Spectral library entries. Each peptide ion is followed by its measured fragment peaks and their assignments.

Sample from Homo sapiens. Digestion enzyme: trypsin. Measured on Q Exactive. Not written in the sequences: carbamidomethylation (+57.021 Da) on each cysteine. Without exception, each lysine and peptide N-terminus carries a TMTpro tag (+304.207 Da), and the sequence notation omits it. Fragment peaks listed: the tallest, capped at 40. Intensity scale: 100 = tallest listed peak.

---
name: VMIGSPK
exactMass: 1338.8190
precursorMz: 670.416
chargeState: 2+
peak_list:
  - [305.214, 13, "whole tag"]
  - [376.287, 15, "a1"]
  - [451.319, 11, "y1"]
  - [459.370, 4]
  - [506.760, 3]
  - [507.324, 3, "a2"]
  - [535.322, 31, "b2"]
  - [548.371, 56, "y2"]
  - [635.403, 5, "y3"]
  - [648.406, 14, "b3"]
  - [692.424, 34, "y4"]
  - [705.426, 7, "b4"]
  - [764.462, 5, "a5"]
  - [792.460, 28, "b5"]
  - [805.508, 9, "y5"]
  - [936.546, 31, "y6"]
  - [1178.685, 74]
  - [1183.699, 100]
Match confidence: 99%

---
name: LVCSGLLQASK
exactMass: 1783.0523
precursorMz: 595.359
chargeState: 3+
peak_list:
  - [305.214, 4, "whole tag"]
  - [323.229, 3]
  - [388.292, 3]
  - [418.298, 8, "b1"]
  - [451.319, 30, "y1"]
  - [517.367, 15, "b2"]
  - [538.352, 52, "y2"]
  - [609.388, 55, "y3"]
  - [677.398, 6, "b3"]
  - [720.421, 11, "y4-NH3"]
  - [737.447, 32, "y4"]
  - [821.450, 94, "b5"]
  - [906.544, 9, "a6"]
  - [934.534, 100, "b6"]
  - [1029.514, 7]
  - [1033.530, 8]
  - [1047.618, 28, "b7"]
Match confidence: 99%